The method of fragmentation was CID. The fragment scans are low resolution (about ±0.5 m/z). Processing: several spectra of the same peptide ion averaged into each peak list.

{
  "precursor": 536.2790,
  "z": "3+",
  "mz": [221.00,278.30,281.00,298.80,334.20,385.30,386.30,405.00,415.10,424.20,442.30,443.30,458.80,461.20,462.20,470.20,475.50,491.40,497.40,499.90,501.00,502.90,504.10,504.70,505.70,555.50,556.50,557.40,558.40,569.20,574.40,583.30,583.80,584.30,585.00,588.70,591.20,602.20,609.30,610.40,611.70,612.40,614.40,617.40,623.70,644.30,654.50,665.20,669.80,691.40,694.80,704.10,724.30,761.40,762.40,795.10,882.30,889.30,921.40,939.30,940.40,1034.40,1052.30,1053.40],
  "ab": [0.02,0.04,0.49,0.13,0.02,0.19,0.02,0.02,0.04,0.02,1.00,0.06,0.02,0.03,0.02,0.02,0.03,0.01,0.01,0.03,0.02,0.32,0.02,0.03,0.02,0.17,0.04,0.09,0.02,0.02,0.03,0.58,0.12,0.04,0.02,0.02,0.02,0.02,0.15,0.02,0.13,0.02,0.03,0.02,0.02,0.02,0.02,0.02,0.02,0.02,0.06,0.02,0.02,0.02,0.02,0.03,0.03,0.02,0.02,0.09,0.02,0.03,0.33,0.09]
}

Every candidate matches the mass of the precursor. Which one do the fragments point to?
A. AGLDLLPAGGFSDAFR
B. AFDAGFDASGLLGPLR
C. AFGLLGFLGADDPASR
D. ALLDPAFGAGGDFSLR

AFDAGFDASGLLGPLR (B).

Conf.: 0.99
Fragment annotation: y3 = 385.30 | y5 = 555.50 | y5 2+ = 278.30 | y10 2+ = 499.90 | y14 2+ = 694.80 | b6 = 609.30 | b7 = 724.30 | b9 = 882.30 | b10 = 939.30 | b11 = 1052.30 | b12 2+ = 583.30 | b13 2+ = 611.70 | b6-H2O = 591.20 | b10-H2O 2+ = 461.20 | b11-H2O = 1034.40 | b12-H2O 2+ = 574.40 | y4 or y9 2+ = 442.30 | y3 13C = 386.30 | y5 13C = 556.50 | b6 13C = 610.40 | b10 13C = 940.40 | b11 13C = 1053.40